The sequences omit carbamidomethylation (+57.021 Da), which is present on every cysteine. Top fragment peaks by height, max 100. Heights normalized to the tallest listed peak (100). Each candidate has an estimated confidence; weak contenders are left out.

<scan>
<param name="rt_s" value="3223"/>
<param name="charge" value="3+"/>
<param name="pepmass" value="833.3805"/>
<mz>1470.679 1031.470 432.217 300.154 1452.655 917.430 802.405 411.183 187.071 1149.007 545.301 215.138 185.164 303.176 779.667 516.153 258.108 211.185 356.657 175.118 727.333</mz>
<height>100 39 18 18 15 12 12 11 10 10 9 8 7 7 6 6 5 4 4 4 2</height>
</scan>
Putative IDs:
1. EIGELVDPDENQQNDEQLEQR - probable
Precursor mass error: -0.3 ppm
Bonds covered: 8 of 20
Order not fixed by the main ion series: E1-G3, E4-Q13, E16-Q17
Labelled peaks:
* 175.118 = y1
* 187.071 = int(GE)
* 215.138 = a2
* 258.108 = int(EQ)
* 300.154 = b3
* 303.176 = y2
* 411.183 = b4-H2O
* 432.217 = y3
* 545.301 = y4
* 802.405 = y6
* 917.430 = y7
* 1031.470 = y8

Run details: Sample from Paramecium tetraurelia. The peptides come from proteins digested with trypsin. Spectra were acquired on timsTOF Pro 2.